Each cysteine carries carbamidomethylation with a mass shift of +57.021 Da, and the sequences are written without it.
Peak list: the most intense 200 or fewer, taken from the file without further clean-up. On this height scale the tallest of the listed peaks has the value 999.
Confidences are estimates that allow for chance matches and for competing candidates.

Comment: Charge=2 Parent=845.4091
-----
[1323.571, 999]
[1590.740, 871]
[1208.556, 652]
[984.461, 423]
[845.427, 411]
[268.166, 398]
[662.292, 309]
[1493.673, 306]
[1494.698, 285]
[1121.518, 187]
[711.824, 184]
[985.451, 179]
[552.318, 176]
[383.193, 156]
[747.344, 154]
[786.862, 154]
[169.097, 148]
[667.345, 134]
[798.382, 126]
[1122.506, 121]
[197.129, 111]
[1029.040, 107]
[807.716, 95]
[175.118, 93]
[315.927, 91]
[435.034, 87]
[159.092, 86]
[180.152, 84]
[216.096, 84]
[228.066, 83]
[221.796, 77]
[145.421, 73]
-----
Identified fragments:
159.09: imm(W)
169.10: int PA
175.12: y1
197.13: b2
268.17: b3
383.19: int PAVN(+0.98)
552.32: y4
662.29: y10(2+)
667.35: y5
711.82: y11(2+)
747.34: y12(2+)
786.86: y13-18(2+)
798.38: y6
984.46: y7
1121.52: y8
1208.56: y9
1323.57: y10
1493.67: y12
1590.74: y13
Proposed peptide: VPAVN(+0.98)SHWMDTYIR
P(correct): 0.99
Calculated monoisotopic mass: 1688.7981 Da
Precursor mass error: +3.3 ppm
Bond coverage: 11 of 13
From protein: dihydrolipoyllysine-residue acetyltransferase (LOC113507738, A0A7E5X265)
Protein positions: 359-372

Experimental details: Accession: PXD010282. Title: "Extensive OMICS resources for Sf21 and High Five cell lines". Species in the dataset: Spodoptera frugiperda and Trichoplusia ni. Sample details: strain: High Five; material: cells; extract: tryptic peptides, high pH reversed-phase prefractionated; method: MaxQuant Andromeda peak list, HCD FTMS. Digestion enzyme: trypsin. The peak lists were processed by MaxQuant, which moves fragments of known charge to their 1+ m/z.